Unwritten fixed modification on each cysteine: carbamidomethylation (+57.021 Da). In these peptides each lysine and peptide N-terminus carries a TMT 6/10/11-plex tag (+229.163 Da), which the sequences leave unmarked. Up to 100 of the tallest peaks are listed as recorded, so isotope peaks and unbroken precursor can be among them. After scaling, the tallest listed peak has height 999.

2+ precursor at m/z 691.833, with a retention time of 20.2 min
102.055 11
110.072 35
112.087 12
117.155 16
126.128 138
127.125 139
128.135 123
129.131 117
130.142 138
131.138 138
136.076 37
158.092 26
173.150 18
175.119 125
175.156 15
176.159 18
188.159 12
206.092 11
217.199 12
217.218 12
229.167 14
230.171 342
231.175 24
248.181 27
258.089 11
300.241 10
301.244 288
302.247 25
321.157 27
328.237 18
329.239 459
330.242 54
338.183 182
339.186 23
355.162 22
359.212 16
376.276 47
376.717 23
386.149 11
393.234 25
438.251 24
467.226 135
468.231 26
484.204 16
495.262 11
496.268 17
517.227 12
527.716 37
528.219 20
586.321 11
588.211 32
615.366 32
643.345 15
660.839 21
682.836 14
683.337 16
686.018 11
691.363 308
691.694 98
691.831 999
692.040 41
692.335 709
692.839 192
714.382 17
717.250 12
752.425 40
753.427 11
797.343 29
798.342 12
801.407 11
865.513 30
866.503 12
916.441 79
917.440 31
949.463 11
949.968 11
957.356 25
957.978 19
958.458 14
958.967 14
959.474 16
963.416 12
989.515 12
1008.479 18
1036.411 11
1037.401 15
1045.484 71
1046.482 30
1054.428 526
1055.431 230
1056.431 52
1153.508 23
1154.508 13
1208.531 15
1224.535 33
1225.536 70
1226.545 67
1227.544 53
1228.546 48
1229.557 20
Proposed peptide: VPCGASDEYR [very strong, 99%]
Modifications: only the fixed ones
Formula: C55[13C]4H92N15[15N]O20S
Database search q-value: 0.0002
Order taken from the database: P2-C3
Labelled peaks:
- y1 +R, 175.119
- y2 +Y, 338.183
- y3 +E, 467.226
- y7, 797.343
- y9 +PC, 1054.428
- y9++, 527.716
- b1 +V, 329.239
- b3 +PC, 586.321
- b4 +G, 643.345
- b5 +A, 714.382
- b6 +S, 801.407
- b7 +D, 916.441
- b8 +E, 1045.484
- y1-NH3, 158.092
- y2-NH3, 321.157
- y9-H2O, 1036.411
- y9-NH3, 1037.401
- a1, 301.244
- precursor++, 691.831
- internal PC, 258.089
- internal PCGA, 386.149
- internal PCGASD, 588.211
- imm E, 102.055
- imm R-NH3, 112.087
- imm Y, 136.076
- whole tag, 230.171
- reporter, 126.128
- reporter, 127.125
- reporter, 128.135
- reporter, 129.131
- reporter, 130.142
- reporter, 131.138
- whole tag 13C, 231.175
- a1 13C, 302.247
- b1 13C, 330.242
- y2 13C, 339.186
- y3 13C, 468.231
- y9++ 13C, 528.219
- precursor++ 13C, 692.335
- precursor++ 13C2, 692.839
- y7 13C, 798.342
- b7 13C, 917.440
- b8 13C, 1046.482
- y9 13C, 1055.431
- y9 13C2, 1056.431

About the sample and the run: Organism of origin: Rattus norvegicus. Recorded for this sample: material: adenohypophysis; multiplexed conditions: negative control and GnRH (gonadorelin) treated. The digestion used trypsin. Note that the data were acquired on Q Exactive HF with HCD fragmentation.